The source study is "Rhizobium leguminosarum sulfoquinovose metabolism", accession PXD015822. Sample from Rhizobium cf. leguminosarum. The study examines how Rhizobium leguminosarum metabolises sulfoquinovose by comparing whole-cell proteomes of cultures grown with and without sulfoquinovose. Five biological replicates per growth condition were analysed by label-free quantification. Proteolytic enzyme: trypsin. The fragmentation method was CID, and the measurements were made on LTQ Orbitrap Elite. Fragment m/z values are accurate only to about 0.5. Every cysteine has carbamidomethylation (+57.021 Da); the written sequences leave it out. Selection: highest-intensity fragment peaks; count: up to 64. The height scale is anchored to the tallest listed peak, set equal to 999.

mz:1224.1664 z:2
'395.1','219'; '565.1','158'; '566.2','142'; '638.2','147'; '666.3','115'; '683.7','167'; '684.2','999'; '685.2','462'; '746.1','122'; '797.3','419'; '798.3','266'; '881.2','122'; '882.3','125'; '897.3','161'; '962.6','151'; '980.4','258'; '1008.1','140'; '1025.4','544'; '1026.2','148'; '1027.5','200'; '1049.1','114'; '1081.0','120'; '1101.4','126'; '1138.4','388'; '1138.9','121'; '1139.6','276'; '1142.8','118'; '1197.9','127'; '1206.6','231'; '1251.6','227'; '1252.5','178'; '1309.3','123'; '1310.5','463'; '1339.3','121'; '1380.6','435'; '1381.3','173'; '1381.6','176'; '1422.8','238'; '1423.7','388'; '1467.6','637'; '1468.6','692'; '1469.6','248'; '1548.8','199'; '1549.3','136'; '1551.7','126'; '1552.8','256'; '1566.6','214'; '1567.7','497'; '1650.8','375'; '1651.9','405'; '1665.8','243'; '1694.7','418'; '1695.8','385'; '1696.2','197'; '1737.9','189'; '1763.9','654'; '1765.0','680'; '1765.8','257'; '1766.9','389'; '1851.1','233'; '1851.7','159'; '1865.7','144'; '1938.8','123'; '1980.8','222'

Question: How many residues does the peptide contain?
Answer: 23 residues in total.

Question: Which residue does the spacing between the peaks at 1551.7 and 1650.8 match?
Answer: With a residue mass of 99.1, valine (V) matches the gap of 99.1.

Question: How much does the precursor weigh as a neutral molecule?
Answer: 2446.318 Da, which is the difference m/z − 1.00728 multiplied by 2.

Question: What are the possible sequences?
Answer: VAALLDVAQVSEIIEVISSDTFK
Certainty: near certain, 99%

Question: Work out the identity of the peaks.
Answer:
* 395.1 = y3
* 565.1 = b6-H2O
* 666.3 = y6-H2O
* 684.2 = y6
* 685.2 = y6 iso1
* 797.3 = y7
* 798.3 = y7 iso1
* 980.4 = b10
* 1025.4 = y9
* 1026.2 = y9 iso1
* 1138.4 = y10
* 1251.6 = y11
* 1252.5 = y11 iso1
* 1380.6 = y12
* 1422.8 = b14
* 1467.6 = y13
* 1468.6 = y13 iso1
* 1551.7 = b15
* 1566.6 = y14
* 1650.8 = b16
* 1651.9 = b16 iso1
* 1694.7 = y15
* 1695.8 = y15 iso1
* 1763.9 = b17
* 1765.0 = b17 iso1
* 1765.8 = y16

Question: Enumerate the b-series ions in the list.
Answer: b10, b14, b15, b16 and b17.